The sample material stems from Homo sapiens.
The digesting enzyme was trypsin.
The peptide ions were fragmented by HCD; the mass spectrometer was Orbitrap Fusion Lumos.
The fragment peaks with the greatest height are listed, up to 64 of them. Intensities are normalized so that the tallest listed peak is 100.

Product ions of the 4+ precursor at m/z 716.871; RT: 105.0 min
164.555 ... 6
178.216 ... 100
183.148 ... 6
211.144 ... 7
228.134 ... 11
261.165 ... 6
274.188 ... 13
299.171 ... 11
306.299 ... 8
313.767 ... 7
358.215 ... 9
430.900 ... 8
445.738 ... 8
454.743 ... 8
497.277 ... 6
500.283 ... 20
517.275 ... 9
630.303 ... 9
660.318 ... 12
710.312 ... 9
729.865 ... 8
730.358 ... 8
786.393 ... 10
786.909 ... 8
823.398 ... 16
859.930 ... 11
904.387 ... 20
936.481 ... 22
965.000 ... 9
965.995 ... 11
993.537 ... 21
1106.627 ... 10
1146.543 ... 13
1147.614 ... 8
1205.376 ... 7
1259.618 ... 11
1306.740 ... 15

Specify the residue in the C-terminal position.
Arginine, symbol R.

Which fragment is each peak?
y2 +VR 274.188
y4 +PE 500.283
y5 +C(+57.02) 660.318
y7 +DE 904.387
y8 +K(+114.04) 1146.543
y9 +L 1259.618
y9++ 630.303
y11++ +AQ 729.865
y12++ +L 786.393
y13++ +F 859.930
y15++ +PL 965.000
b6 710.312
b7 +L 823.398
b8 +L 936.481
b9++ +P 517.275
int LP-CO 183.148
int LP 211.144
int PLF 358.215

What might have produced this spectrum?
DNTIEHLLPLFLAQLK(+114.04)DEC(+57.02)PEVR
Confidence in the match: almost certain

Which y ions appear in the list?
y2, y4, y5, y7, y8, y9, y11, y12, y13 and y15.

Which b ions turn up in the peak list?
b6, b7, b8 and b9.